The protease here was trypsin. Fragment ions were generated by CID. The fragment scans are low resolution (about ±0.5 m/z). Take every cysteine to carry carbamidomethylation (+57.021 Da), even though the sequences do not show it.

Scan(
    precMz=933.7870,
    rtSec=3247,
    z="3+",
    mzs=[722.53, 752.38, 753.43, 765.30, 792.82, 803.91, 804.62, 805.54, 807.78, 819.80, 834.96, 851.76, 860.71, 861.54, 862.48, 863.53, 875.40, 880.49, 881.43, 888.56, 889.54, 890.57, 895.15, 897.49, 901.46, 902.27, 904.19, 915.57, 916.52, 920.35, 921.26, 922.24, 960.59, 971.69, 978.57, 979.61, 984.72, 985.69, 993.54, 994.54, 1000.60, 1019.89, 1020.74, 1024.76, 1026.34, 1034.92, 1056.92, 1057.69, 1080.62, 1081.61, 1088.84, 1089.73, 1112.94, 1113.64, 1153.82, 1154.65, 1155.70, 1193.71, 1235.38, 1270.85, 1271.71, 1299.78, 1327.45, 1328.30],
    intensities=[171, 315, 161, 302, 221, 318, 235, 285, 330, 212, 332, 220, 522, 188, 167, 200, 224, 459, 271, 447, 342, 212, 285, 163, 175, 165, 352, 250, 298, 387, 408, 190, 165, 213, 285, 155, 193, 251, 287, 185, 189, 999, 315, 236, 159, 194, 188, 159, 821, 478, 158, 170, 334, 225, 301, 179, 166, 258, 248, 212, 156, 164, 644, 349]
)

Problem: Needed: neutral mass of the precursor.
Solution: Result 2798.339 Da; calc: (m/z − 1.00728) × 3.

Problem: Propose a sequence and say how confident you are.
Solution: AESEGRLEQWQEYLSLQEEYALK
Chance of being right: 99%
Other possibilities: none found

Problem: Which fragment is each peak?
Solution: y9 at 1080.62, b22(2+) at 1327.45, b14(2+) at 860.71, y9 13C at 1081.61, y7 at 880.49, b15(2+) at 904.19, y13(2+) at 807.78, b13(2+) at 803.91, y6 at 752.38, b19(2+) at 1153.82, y8 at 993.54, y7 13C at 881.43, y10 at 1193.71, b20(2+) at 1235.38, b17(2+) at 1024.76, b21(2+) at 1270.85, b9 at 1000.60, y8 13C at 994.54, b12(2+) at 722.53, b16(2+) at 960.59, y6 13C at 753.43